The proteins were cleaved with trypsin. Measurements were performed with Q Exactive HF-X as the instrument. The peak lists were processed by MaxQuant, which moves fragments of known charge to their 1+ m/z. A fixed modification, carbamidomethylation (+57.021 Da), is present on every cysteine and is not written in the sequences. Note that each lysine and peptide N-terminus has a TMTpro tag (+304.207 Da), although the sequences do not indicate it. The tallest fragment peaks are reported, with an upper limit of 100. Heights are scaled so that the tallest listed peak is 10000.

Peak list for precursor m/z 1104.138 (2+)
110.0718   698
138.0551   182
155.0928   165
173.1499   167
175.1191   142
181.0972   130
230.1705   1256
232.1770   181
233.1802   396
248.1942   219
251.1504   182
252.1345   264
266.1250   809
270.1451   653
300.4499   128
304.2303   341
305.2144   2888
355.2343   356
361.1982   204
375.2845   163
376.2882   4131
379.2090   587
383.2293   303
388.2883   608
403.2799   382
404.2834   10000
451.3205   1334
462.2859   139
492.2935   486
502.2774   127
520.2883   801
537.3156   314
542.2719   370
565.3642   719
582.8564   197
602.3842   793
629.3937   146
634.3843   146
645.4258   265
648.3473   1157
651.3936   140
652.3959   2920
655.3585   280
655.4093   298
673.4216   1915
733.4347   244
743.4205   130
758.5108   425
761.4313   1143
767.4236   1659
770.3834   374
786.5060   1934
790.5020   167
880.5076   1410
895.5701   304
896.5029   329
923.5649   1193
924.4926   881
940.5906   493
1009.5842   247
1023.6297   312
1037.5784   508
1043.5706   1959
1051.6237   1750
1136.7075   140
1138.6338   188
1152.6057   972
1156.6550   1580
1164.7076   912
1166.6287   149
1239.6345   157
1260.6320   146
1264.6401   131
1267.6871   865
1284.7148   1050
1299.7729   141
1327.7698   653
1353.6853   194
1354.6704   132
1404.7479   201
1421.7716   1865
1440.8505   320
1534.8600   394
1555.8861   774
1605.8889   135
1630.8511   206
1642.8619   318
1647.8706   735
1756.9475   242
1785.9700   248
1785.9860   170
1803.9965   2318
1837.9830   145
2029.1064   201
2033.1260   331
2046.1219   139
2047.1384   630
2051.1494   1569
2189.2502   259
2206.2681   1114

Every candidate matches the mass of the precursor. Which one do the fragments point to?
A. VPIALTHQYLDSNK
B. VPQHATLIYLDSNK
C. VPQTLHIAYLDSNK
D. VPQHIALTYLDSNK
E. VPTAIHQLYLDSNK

The answer is VPTAIHQLYLDSNK, option E. The counts of b and y ions that match are 14 for A, 17 for B, 15 for C, 15 for D and 24 for E.

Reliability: 99%
Peak identities: 451.3205 y1, 565.3642 y2, 652.3959 y3, 767.4236 y4, 880.5076 y5, 1043.5706 y6, 1156.6550 y7, 1284.7148 y8, 1421.7716 y9, 1534.8600 y10, 1605.8889 y11, 1803.9965 y13, 404.2834 b1, 602.3842 b3, 673.4216 b4, 786.5060 b5, 923.5649 b6, 1051.6237 b7, 1164.7076 b8, 582.8564 b8²⁺, 1327.7698 b9, 1440.8505 b10, 1555.8861 b11, 1756.9475 b13, 634.3843 y3-H2O, 1267.6871 y8-NH3, 1404.7479 y9-NH3, 1785.9860 y13-H2O, 655.4093 b4-H2O, 376.2882 a1, 645.4258 a4, 758.5108 a5, 895.5701 a6, 1023.6297 a7, 1136.7075 a8, 1299.7729 a9, 251.1504 IH internal, 252.1345 PTA-H2O internal, 266.1250 HQ internal, 270.1451 PTA internal, 379.2090 IHQ internal, 383.2293 PTAI internal, 492.2935 IHQL internal, 520.2883 PTAIH internal, 542.2719 HQLY internal, 648.3473 PTAIHQ internal, 110.0718 imm H, 305.2144 cleaved tag